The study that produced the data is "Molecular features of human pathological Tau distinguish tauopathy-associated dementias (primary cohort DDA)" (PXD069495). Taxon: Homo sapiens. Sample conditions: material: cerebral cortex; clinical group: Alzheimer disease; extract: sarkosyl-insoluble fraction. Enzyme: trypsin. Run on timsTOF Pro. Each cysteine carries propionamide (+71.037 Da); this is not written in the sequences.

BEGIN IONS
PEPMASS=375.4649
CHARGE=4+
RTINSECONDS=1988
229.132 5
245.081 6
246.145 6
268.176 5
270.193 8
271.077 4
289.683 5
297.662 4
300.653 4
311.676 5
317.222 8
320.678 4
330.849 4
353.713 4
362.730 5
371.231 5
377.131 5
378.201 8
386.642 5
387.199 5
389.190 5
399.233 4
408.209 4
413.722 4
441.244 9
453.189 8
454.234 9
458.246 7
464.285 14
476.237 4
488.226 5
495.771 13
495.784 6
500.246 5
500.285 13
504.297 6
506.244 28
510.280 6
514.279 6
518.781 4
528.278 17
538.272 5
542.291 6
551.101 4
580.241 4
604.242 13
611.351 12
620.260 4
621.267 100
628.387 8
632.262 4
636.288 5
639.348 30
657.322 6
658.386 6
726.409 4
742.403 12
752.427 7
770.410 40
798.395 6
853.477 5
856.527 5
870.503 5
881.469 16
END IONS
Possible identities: unknown